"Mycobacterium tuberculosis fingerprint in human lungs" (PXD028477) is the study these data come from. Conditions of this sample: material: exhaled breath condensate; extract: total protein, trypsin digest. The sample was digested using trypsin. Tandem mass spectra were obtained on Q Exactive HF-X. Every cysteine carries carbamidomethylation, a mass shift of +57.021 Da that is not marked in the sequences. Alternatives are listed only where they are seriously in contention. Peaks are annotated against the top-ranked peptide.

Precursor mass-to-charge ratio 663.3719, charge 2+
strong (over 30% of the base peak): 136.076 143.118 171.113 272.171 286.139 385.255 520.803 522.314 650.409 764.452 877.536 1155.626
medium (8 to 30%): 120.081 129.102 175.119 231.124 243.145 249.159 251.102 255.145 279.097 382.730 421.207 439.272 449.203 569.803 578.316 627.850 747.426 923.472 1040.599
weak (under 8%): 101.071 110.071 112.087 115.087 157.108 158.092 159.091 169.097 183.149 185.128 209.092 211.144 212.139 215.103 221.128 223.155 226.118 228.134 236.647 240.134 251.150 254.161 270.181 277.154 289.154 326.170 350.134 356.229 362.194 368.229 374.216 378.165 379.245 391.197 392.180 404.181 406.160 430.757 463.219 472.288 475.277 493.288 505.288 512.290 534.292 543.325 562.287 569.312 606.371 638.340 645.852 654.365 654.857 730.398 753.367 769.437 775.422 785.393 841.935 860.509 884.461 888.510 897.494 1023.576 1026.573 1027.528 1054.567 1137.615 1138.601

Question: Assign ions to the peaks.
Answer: {"175.119": "y1 +R", "272.171": "y2 +P", "385.255": "y3 +L", "522.314": "y4 +H", "650.409": "y5 +K", "764.452": "y6 +N", "382.730": "y6++", "877.536": "y7 +I", "439.272": "y7++", "1040.599": "y8 +Y", "520.803": "y8++", "1155.626": "y9 +D", "578.316": "y9++", "627.850": "y10++ +V", "171.113": "b2 +AV", "286.139": "b3 +D", "449.203": "b4 +Y", "562.287": "b5 +I", "1054.567": "b9", "157.108": "y1-H2O", "158.092": "y1-NH3", "254.161": "y2-H2O", "255.145": "y2-NH3", "368.229": "y3-NH3", "505.288": "y4-NH3", "747.426": "y6-NH3", "374.216": "y6-NH3++", "860.509": "y7-NH3", "430.757": "y7-NH3++", "1023.576": "y8-NH3", "512.290": "y8-NH3++", "1137.615": "y9-H2O", "1138.601": "y9-NH3", "569.312": "y9-H2O++", "569.803": "y9-NH3++", "923.472": "b8-H2O", "143.118": "a2", "421.207": "a4", "534.292": "a5", "1026.573": "a9", "654.365": "precursor-H2O++", "654.857": "precursor-NH3++", "183.149": "internal LP-CO", "211.144": "internal LP", "215.103": "internal VD", "223.155": "internal HL-CO", "228.134": "internal IN", "243.145": "internal NK", "249.159": "internal YI-CO", "251.102": "internal DY-CO", "251.150": "internal HL", "277.154": "internal YI", "279.097": "internal DY", "356.229": "internal INK", "378.165": "internal VDY", "379.245": "internal KHL", "391.197": "internal YIN", "392.180": "internal DYI", "493.288": "internal INKH", "110.071": "imm H", "112.087": "imm R-NH3", "136.076": "imm Y"}

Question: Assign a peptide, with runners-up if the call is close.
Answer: AVDYINKHLPR
Chance of being right: 99%

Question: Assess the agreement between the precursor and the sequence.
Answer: Compared with the calculated m/z (663.3699), the error amounts to +3.1 ppm.

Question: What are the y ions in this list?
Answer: y1, y2, y3, y4, y5, y6, y7, y8, y9 and y10.

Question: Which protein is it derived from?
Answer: Alpha-2-HS-glycoprotein (AHSG, P12763, Bos taurus), residues 44 to 54.

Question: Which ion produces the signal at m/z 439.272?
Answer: The ion observed at m/z 439.272 is y7++. It represents the last 7 residues (INKHLPR), charge 2+.